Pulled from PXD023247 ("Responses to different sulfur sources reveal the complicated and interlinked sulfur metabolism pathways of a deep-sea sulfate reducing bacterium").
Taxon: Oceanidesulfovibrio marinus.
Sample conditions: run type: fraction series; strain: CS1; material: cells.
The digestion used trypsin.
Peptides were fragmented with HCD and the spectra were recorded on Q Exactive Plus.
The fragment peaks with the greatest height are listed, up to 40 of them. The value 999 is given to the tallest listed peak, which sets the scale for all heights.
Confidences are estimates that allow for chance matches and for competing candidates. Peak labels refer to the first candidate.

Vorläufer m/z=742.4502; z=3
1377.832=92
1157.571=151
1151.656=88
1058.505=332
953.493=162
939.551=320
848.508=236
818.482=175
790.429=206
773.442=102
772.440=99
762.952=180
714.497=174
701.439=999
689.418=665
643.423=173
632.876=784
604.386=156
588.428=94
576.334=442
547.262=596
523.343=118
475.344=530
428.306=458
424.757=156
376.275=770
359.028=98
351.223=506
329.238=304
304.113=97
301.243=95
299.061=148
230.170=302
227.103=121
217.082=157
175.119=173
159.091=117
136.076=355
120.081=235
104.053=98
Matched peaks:
m/z 376.275: y1 +K(tmt)
m/z 475.344: y2 +V
m/z 604.386: y3 +E
m/z 701.439: y4 +P
m/z 351.223: y4²⁺
m/z 848.508: y5 +F
m/z 424.757: y5²⁺
m/z 1151.656: b8
m/z 576.334: b8²⁺
m/z 632.876: b9²⁺ +L
m/z 1377.832: b10 +L
m/z 689.418: b10²⁺
m/z 762.952: b11²⁺ +F
m/z 227.103: int PE
m/z 120.081: immonium F
m/z 230.170: tag ion
Matches:
  (tmt)-IRPEPSLELLFPEVK(tmt) (99%)
Molecular formula: C99[13C]8H175N21[15N]2O27
Theoretical neutral mass: 2224.3237 Da
Precursor error: +2.3 ppm
Intensity explained: 57%
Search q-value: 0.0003
Residues whose order the peaks leave open: I1-E8